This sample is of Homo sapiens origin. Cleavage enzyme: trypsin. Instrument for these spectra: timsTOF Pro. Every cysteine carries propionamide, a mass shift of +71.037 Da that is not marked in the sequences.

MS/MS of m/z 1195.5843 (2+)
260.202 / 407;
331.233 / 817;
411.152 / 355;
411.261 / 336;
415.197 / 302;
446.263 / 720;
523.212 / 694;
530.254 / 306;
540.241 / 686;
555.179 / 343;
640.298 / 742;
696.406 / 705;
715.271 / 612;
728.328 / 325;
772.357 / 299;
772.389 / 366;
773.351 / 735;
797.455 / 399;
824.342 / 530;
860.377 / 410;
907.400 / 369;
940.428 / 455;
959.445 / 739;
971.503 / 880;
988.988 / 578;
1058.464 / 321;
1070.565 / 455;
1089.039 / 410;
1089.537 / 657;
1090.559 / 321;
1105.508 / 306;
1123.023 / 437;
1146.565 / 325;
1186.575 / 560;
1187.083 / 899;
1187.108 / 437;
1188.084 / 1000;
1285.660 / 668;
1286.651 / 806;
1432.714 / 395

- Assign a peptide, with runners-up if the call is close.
  1) VNAEGSVDSVFSQVCTHLDALK, probability 99%

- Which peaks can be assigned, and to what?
  331.23 = y3, 446.26 = y4, 540.24 = b6-H2O, 640.30 = b7-NH3, 696.41 = y6, 772.36 = b8, 797.46 = y7, 907.40 = b17-H2O^2, 940.43 = b10-H2O, 971.50 = y8, 988.99 = y18^2, 1070.57 = y9, 1089.04 = y20^2, 1089.54 = y20^2+i, 1105.51 = b11, 1186.58 = prec-H2O^2, 1187.08 = prec-NH3^2, 1285.66 = y11, 1432.71 = y12

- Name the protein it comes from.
  Adenylate kinase isoenzyme 1 (AK1, P00568), residues 173 to 194.